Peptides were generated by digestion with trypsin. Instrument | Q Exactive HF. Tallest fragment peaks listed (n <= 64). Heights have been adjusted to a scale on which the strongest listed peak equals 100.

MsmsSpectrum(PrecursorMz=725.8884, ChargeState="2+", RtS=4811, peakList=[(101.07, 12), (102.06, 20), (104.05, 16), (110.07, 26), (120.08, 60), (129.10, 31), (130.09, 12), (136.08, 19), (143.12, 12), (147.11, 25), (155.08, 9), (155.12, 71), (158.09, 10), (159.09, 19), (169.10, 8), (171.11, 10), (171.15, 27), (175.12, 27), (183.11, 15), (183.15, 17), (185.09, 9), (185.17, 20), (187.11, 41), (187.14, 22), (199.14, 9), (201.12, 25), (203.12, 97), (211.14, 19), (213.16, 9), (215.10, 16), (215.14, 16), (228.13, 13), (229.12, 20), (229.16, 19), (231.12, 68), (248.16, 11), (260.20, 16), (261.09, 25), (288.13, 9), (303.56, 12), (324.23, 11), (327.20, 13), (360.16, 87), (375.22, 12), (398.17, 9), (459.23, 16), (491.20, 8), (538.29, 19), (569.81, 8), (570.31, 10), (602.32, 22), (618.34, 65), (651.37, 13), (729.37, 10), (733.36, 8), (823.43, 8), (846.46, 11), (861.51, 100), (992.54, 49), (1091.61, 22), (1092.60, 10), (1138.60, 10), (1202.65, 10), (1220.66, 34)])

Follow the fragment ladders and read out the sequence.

The precursor sits at m/z 725.8884 with charge 2+, so the neutral mass is 1449.762 Da.

Here is the y series, read from the C-terminus and starting from water plus a proton (19.018):
y1 147.11: +128.09 = K
y2 260.20: +113.09 = L/I
y3 375.22: +115.02 = D
y4 538.29: +163.07 = Y
y5 651.37: +113.08 = L/I
y7 861.51: +210.14 = a gap, perhaps L/I + P
y8 992.54: +131.03 = M
y9 1091.61: +99.07 = V
y10 1220.66: +129.05 = E
What remains between the final y ion and the whole peptide (MH+)? 230.11 = a gap, perhaps E + T, or M + V

The b series goes from the N-terminus, and its starting value is a proton (1.007):
b2 231.12: +230.11 = a gap, perhaps M + V
b3 360.16: +129.04 = E
b4 459.23: +99.07 = V

That gives {230.11}EVM{210.14}LYDLK; these steps do not settle the rest. L is written for L/I.

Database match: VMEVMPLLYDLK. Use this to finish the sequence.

230.11 = VM (calculated 230.109)
210.14 = PL (calculated 210.137)
Its calculated mass is 1449.761 Da, and the precursor gives 1449.762.

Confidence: confident
Fragment assignments:
* 147.11 = y_1 +K
* 260.20 = y_2 +L
* 375.22 = y_3 +D
* 538.29 = y_4 +Y
* 651.37 = y_5 +L
* 861.51 = y_7 +PL
* 992.54 = y_8 +M
* 1091.61 = y_9 +V
* 1220.66 = y_10 +E
* 231.12 = b_2 +VM
* 360.16 = b_3 +E
* 459.23 = b_4 +V
* 129.10 = y_1-H2O
* 130.09 = y_1-NH3
* 1202.65 = y_10-H2O
* 602.32 = y_10-NH3^2
* 203.12 = a_2
* 183.15 = int. PL-CO
* 201.12 = int. EV-CO
* 211.14 = int. PL
* 229.12 = int. EV
* 261.09 = int. ME
* 324.23 = int. PLL
* 491.20 = int. MEVM
* 102.06 = E immonium
* 104.05 = M immonium
* 136.08 = Y immonium